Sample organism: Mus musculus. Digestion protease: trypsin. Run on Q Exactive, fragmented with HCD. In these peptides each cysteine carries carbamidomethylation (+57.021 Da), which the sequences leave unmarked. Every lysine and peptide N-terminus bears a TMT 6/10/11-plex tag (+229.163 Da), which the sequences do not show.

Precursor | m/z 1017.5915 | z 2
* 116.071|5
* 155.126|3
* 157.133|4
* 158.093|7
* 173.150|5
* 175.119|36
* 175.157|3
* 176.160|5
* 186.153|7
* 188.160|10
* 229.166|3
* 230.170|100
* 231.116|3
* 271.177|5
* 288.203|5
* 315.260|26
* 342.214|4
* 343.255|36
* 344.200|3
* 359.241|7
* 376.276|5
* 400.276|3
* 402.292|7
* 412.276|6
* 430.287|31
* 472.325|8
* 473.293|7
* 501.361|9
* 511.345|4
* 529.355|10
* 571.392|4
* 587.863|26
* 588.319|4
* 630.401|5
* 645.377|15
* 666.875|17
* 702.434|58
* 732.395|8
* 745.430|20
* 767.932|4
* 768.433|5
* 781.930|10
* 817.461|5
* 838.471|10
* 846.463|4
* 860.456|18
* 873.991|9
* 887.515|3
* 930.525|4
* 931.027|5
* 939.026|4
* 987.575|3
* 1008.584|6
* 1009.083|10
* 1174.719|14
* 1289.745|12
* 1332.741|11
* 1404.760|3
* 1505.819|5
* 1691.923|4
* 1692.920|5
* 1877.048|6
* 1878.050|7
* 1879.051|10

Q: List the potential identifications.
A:
* LSVTDDKDMVLALR (prob. 0.99)

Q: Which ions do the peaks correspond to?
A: y1-NH3 (158.093), y1 (175.119), intact tag (230.170), internal MV (231.116), y2-NH3 (271.177), y2 (288.203), a1 (315.260), y3-NH3 (342.214), b1 (343.255), internal MVL (344.200), y3 (359.241), a2 (402.292), b2-H2O (412.276), b2 (430.287), y4 (472.325), internal DK (473.293), a3 (501.361), b3-H2O (511.345), b3 (529.355), y5 (571.392), y8++ (587.863), internal DDK (588.319), b4 (630.401), y9++ (645.377), b8++ (666.875), y6 (702.434), b9++ (732.395), b5 (745.430), b10++ (781.930), y7 (817.461), b11++ (838.471), y13++ (846.463), b6 (860.456), b12++ (873.991), b13++ (930.525), b13++ isotope (931.027), precursor-H2O++ (1008.584), precursor-NH3++ (1009.083), y8 (1174.719), y9 (1289.745), b8 (1332.741), y11 (1505.819), y13 (1691.923), y13 isotope (1692.920)

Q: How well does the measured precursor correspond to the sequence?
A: m/z (calc) = 1017.5871; error = +4.3 ppm.

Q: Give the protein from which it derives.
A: Nebulin (Neb, A0A571BF58), residues 6353 to 6366.

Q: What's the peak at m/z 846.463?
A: The peak at m/z 846.463 comes from y13++, that is, the last 13 residues (SVTDDKDMVLALR), charge 2+.